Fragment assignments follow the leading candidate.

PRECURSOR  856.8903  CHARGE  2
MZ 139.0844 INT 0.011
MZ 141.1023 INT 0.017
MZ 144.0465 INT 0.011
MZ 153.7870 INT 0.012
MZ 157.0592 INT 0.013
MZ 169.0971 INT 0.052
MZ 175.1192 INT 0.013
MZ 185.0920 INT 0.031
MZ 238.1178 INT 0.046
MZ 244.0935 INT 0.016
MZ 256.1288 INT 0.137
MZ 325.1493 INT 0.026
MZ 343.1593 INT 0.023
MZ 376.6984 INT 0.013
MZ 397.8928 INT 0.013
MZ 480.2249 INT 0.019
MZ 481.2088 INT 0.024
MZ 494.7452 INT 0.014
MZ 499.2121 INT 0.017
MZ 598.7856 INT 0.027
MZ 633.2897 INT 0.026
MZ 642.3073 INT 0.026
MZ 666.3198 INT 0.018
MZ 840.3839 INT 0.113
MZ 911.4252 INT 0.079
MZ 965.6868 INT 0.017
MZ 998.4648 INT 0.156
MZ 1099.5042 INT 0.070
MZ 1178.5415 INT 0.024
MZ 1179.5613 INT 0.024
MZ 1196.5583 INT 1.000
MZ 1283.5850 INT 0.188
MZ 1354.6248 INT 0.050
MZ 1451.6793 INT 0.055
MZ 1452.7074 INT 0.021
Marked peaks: {"internal-PA-CO": 141.10, "b2-H2O": 157.06, "internal-PA": 169.10, "y1": 175.12, "internal-SP": 185.09, "internal-SPA-H2O": 238.12, "b3-H2O": 244.09, "internal-SPA": 256.13, "internal-SSPA": 343.16, "y4": 480.22, "b6-H2O": 499.21, "y12 2+": 598.79, "y13-H2O 2+": 633.29, "y13 2+": 642.31, "y6": 666.32, "y8": 840.38, "y9": 911.43, "y10": 998.46, "y11": 1099.50, "y12-H2O": 1178.54, "y12": 1196.56, "y13": 1283.59, "y14": 1354.62, "y15": 1451.68}
Hits:
- SSSPASPTSASSSVMSSR - 99%
PTMs: none
Chemical formula: C66H113N21O30S
Cleavages seen: 11 of 17
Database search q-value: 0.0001
Precursor neutral mass: 1711.766 Da

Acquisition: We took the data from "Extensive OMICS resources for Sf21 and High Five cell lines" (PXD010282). Species listed for the study: Spodoptera frugiperda and Trichoplusia ni. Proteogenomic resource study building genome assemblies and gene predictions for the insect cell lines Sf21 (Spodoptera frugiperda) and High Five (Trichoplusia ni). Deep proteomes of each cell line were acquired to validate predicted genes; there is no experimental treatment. Sample conditions: strain: High Five; material: cells; extract: tryptic peptides, high pH reversed-phase prefractionated; method: MaxQuant Andromeda peak list, HCD FTMS. The protease used was trypsin. Note that fragments of known charge are reported as if singly charged.